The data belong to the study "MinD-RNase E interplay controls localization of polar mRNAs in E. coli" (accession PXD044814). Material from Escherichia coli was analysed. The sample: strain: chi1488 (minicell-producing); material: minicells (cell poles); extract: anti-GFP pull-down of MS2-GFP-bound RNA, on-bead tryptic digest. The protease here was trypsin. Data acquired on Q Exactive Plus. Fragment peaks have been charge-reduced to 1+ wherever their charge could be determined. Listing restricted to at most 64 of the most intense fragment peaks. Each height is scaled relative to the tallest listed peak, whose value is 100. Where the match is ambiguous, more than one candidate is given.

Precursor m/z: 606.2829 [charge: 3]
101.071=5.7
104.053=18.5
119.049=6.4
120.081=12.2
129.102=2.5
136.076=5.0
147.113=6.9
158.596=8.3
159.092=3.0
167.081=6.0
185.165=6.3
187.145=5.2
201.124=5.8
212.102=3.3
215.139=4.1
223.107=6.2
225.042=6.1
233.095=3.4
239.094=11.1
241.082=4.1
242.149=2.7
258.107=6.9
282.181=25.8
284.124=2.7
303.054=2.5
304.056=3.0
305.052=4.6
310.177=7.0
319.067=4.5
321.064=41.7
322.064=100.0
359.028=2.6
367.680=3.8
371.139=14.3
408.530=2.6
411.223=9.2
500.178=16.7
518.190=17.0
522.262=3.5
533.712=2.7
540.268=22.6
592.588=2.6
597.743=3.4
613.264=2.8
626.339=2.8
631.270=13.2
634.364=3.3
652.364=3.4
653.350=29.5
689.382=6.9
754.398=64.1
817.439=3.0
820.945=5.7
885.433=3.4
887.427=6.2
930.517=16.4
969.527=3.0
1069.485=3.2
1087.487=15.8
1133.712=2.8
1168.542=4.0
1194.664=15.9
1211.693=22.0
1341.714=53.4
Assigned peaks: y1 at 147.113, y2 at 310.177, y3 at 411.223, y4 at 540.268, y5 at 653.350, y6 at 754.398, y7 at 885.433, y9 at 1087.487, b4 at 518.190, b5 at 631.270, y1-H2O at 129.102, y4-H2O at 522.262, y9-H2O at 1069.485, y10-H2O at 1168.542, b3-H2O at 371.139, b4-H2O at 500.178, b5-H2O at 613.264, a2 at 233.095, imm. Q at 101.071, imm. M at 104.053, imm. Y at 136.076
Peptide: EMQEIVDSMTIETYK, 0.98
Modifications: none
Formula: C77H125N17O29S2
Theoretical neutral mass: 1815.8271 Da
Mass error: -0.1 ppm
Share of listed intensity explained: 38%
Cleavages seen: 10 of 14
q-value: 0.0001
Organism: Escherichia coli
Stretches of unproven order: E1-E4, D7-S8